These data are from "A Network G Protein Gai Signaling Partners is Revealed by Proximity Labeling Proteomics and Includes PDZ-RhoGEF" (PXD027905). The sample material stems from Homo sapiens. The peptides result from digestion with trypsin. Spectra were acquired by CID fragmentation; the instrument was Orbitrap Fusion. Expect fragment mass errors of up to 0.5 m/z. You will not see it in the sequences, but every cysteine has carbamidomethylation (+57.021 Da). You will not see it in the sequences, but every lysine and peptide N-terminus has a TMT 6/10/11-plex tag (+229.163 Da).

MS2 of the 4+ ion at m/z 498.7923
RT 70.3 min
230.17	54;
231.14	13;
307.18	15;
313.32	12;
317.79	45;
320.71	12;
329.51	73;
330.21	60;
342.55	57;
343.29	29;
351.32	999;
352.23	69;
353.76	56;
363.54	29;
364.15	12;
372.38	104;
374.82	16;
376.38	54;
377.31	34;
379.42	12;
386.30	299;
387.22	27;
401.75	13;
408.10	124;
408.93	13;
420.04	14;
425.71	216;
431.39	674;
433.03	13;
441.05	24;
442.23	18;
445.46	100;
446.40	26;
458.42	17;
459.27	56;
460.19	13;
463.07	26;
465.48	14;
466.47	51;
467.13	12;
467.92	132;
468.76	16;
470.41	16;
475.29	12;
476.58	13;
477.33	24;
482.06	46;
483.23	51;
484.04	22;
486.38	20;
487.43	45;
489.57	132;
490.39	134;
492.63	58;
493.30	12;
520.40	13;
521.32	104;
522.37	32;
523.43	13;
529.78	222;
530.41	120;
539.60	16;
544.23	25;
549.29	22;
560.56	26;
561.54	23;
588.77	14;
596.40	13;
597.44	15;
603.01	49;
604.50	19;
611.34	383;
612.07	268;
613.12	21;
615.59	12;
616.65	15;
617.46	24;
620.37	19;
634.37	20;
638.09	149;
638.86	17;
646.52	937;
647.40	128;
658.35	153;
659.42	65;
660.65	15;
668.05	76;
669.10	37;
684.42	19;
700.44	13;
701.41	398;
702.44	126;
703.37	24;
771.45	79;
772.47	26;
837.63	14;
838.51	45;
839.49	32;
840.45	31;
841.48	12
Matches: {"EQGNIYKPNNK": "almost certain"}
Elemental formula: C80[13C]12H149N20[15N]3O25 | Monoisotopic mass: 1991.1409 Da | Explained intensity: 53% | Backbone bonds with an ion: 8 of 10 | Protein: Caveolin-1 (CAV1, Q03135) | Location: 20-30 | Protein's organism: Homo sapiens
Fragment assignments: 351.32 -> y4^2; 376.38 -> y1; 386.30 -> b5^2; 408.10 -> y6^3; 467.92 -> b6^2; 487.43 -> b2; 490.39 -> y2; 529.78 -> y5^2; 544.23 -> b3; 611.34 -> y6^2; 646.52 -> b7^2; 658.35 -> b4; 659.42 -> b4+i; 668.05 -> y7^2; 701.41 -> y4; 702.44 -> y4+i; 771.45 -> b5; 772.47 -> b5+i